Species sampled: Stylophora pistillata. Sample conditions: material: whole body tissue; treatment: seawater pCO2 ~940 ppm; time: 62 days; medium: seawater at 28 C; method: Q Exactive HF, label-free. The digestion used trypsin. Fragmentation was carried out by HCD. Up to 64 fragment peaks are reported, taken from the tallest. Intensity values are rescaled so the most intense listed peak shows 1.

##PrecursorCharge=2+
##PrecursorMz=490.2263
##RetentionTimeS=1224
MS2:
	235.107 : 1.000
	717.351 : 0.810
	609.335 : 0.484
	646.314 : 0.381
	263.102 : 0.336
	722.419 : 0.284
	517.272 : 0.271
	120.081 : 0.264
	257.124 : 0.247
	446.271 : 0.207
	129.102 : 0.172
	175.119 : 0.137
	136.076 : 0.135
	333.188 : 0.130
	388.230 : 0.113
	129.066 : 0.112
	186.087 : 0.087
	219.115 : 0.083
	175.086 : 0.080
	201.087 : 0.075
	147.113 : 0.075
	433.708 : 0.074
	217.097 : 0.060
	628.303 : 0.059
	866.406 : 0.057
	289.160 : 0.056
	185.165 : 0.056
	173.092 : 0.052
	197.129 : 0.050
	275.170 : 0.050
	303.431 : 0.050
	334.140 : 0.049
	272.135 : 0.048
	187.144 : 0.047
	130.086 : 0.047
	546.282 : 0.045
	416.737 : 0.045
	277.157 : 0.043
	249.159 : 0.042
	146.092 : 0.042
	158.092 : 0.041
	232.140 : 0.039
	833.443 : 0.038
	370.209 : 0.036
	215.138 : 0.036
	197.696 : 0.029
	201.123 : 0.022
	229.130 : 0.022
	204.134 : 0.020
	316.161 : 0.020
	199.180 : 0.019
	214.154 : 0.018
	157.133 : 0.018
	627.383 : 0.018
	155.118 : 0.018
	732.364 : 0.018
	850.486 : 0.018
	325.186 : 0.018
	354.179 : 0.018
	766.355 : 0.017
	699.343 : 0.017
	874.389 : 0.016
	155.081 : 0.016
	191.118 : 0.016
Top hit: DFAEEVNR
P(correct): 0.99
Alternative assignments: none found
Modifications: none; Calculated monoisotopic mass: 978.4407 Da; Error: -2.7 ppm; Intensity explained: 53%; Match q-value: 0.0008; From protein: Probable quinone oxidoreductase (qorA, A0A2B4SPU0); Residues: 199-206; Stretches of unproven order: D1-F2
Identified fragments: immonium F 120.081 | y1-NH3+ 158.092 | int(AE-CO) 173.092 | y1+ 175.119 | int(AE) 201.087 | a2+ 235.107 | b2+ 263.102 | y2-NH3+ 272.135 | y2+ 289.160 | b3+ 334.140 | y3+ 388.230 | y4+ 517.272 | y5-H2O+ 628.303 | y5+ 646.314 | y6-H2O+ 699.343 | y6+ 717.351
Probable co-eluting peptide: AGQLYITGR (2+, m/z 489.77): b2+ 129.066 | y2+ 232.140 | b3+ 257.124 | y3+ 333.188 | b4+ 370.209 | y4+ 446.271 | y5+ 609.335 | y6+ 722.419